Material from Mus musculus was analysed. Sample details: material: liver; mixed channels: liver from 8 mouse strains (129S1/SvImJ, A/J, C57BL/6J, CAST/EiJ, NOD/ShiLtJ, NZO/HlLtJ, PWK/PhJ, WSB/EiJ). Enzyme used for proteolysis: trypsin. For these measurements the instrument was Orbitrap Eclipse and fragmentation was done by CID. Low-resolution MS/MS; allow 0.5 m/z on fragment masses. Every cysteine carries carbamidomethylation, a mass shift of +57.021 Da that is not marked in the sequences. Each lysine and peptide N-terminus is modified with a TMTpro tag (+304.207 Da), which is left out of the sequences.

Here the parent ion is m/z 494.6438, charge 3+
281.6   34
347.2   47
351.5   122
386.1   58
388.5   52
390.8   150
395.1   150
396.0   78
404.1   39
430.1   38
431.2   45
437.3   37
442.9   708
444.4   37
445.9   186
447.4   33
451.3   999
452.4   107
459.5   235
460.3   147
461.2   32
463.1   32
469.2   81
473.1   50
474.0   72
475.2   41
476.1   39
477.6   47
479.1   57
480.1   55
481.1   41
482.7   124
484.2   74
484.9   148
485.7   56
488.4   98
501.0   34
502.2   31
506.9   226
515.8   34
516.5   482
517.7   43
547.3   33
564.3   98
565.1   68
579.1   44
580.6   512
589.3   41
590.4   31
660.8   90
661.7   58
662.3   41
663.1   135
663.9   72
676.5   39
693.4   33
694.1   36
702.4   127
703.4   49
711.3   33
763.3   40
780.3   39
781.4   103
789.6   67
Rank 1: QVGISLEK
Confidence in the match: 0.99
Mods: only the fixed ones; Theoretical neutral mass: 1480.9110 Da; Mass error: -1.0 ppm; Explained intensity: 51%; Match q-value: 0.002; Protein: Glucokinase regulatory protein (Gckr, Q91X44); Protein positions: 319-326; Species: Mus musculus; Observed mass: 1480.910 Da
Explained peaks:
| m/z | ion |
|---|---|
| 451.3 | y1 +K |
| 580.6 | y2 +E |
| 693.4 | y3 +L |
| 390.8 | y4++ +S |
| 589.3 | b3 +QVG |
| 702.4 | b4 +I |
| 351.5 | b4++ |
| 789.6 | b5 +S |
| 395.1 | b5++ |
| 516.5 | b7++ +LE |
| 442.9 | b6-H2O++ |
| 452.4 | y1 iso1 |
| 703.4 | b4 iso1 |